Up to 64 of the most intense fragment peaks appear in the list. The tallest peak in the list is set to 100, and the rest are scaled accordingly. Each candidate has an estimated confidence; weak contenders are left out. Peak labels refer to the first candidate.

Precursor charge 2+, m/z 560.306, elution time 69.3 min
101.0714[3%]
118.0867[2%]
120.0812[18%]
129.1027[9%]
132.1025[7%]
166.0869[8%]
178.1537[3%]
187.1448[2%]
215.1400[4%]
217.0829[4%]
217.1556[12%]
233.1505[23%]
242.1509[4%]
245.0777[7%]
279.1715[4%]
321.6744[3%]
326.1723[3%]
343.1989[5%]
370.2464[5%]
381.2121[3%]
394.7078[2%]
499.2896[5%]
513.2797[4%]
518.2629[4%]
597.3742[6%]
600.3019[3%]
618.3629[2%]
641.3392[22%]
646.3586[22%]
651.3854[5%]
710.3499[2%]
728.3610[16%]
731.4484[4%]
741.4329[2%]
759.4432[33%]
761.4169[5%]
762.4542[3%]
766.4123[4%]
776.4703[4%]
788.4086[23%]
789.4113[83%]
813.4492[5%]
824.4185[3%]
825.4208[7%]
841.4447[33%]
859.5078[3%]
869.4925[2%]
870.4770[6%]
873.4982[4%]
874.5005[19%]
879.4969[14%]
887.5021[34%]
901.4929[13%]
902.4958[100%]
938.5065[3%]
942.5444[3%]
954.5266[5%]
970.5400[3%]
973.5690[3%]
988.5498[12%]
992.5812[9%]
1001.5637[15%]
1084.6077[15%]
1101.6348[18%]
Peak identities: 166.0869: y1 | 279.1715: y2 | 762.4542: y6 | 245.0777: b2 | 600.3019: b5 | 728.3610: b6 | 841.4447: b7 | 954.5266: b8 | 710.3499: b6-H2O | 824.4185: b7-NH3 | 217.0829: a2 | 813.4492: a7 | 101.0714: immonium Q | 120.0812: immonium F
Putative peptide: DEINKQLIF
Chance of being right: 0.90
Competing matches: n/a
Monoisotopic mass: 1118.5972 Da; Matched intensity: 16%; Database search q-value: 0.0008; Observed mass: 1118.597 Da; Residues the ladder does not order: D1-E2, N4-K5
Likely interfering peptide: KLQEFLQTL (2+, m/z 560.32): 132.1025: y1 | 233.1505: y2 | 370.2464: b3 | 499.2896: b4 | 646.3586: b5 | 759.4432: b6 | 887.5021: b7 | 988.5498: b8

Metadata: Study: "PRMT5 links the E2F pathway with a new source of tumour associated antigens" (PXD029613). The sample comes from Homo sapiens. HLA class I complexes immunoprecipitated with W6/32 antibody, eluted with acetic acid, peptides separated on ProSwift RP-1S into two pooled fractions (even/odd), label-free, Orbitrap Fusion Lumos. Experimental condition: strain: HCT116; material: colon cancer cells. The workflow contained no protease digestion step. Data were collected on Orbitrap Fusion Lumos.